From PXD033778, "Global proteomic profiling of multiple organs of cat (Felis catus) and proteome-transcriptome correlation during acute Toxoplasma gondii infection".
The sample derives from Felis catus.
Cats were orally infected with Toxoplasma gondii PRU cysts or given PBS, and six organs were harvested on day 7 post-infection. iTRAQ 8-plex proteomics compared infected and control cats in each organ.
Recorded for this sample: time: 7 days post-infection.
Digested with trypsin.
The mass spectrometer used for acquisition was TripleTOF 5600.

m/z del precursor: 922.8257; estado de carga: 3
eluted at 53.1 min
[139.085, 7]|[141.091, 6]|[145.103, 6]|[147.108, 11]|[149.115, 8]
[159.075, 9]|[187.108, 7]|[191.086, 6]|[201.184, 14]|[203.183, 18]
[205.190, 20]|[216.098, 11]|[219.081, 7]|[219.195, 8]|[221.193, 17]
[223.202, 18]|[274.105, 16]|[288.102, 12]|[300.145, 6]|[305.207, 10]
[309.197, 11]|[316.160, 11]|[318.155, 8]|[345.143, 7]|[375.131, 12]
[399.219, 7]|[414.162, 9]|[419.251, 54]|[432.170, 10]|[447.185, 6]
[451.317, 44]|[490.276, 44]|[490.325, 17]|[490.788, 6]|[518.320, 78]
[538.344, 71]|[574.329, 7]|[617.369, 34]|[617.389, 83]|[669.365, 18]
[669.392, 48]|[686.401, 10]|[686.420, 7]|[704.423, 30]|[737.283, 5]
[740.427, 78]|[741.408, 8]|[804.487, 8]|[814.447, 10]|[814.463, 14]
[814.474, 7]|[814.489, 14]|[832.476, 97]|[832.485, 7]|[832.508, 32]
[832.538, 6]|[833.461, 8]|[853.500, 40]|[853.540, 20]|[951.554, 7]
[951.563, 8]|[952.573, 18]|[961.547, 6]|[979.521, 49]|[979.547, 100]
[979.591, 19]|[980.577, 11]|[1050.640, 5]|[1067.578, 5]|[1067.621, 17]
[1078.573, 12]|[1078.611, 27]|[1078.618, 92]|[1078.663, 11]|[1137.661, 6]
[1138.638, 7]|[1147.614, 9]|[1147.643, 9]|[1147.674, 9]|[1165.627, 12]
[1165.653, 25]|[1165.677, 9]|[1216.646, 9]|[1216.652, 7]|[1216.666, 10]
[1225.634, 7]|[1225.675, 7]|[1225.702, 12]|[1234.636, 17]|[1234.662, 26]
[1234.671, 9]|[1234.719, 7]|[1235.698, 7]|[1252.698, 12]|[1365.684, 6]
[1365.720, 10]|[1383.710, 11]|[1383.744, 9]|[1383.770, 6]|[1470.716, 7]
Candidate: [+304.2054]-NVVSQFVSSMSASADVLAMSK[+304.2054] (prob. 0.99)
Matched intensity: 52%
Source protein: Cytochrome b-c1 complex subunit Rieske, mitochondrial (UQCRFS1, A0ABI7W692)
Location: 131-151
Order not shown by the fragments: S11-A12
Marked peaks: 159.075 = SA internal; 187.108 = VS internal; 216.098 = SQ internal; 274.105 = SAD internal; 419.251 = b1; 451.317 = y1; 490.325 = a2; 518.320 = b2; 538.344 = y2; 617.389 = b3; 669.392 = y3; 686.420 = b4-H2O; 704.423 = b4; 740.427 = y4; 804.487 = a5; 814.474 = b5-H2O; 832.485 = b5; 853.500 = y5; 951.554 = a6; 952.573 = y6; 961.547 = b6-H2O; 979.547 = b6; 1067.621 = y7; 1078.618 = b7; 1137.661 = a8; 1138.638 = y8; 1147.643 = b8-H2O; 1165.627 = y20-H2O^2; 1165.653 = b8; 1225.675 = y9; 1234.671 = b9-H2O; 1252.698 = b9; 1365.720 = b10-H2O; 1383.710 = b10; 1383.744 = y11